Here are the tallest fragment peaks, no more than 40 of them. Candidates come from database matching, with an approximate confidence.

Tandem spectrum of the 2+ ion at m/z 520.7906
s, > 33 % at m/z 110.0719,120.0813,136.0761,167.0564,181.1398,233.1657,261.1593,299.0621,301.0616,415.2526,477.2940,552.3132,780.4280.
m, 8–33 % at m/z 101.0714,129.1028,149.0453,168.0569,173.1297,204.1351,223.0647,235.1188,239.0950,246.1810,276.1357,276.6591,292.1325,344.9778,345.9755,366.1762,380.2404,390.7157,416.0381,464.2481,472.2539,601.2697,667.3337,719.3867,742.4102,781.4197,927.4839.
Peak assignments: 181.1398 is y1, 415.2526 is y3, 552.3132 is y4, 276.6591 is y4 2+, 667.3337 is y5, 780.4280 is y6, 390.7157 is y6 2+, 927.4839 is y7, 464.2481 is y7 2+, 261.1593 is b2, 233.1657 is a2, 235.1188 is internal HP, 366.1762 is internal LDH, 110.0719 is immonium H, 120.0813 is immonium F
Suggested sequence: LFLDHPHR[Label:13C(6)] (99%)
Mods: a heavy SILAC label on R8
Molecular formula: C42[13C]6H71N15O11
Share of listed intensity explained: 49%
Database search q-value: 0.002
Organism: Homo sapiens
Measured neutral mass: 1039.567 Da

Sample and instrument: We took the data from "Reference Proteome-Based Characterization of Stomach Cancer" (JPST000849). Sample: Homo sapiens. The sample: strain: SNU-16; material: cells; health: stomach cancer; fraction: fraction 6. Proteolytic enzyme: trypsin. Note that the data were acquired on Q Exactive with HCD fragmentation.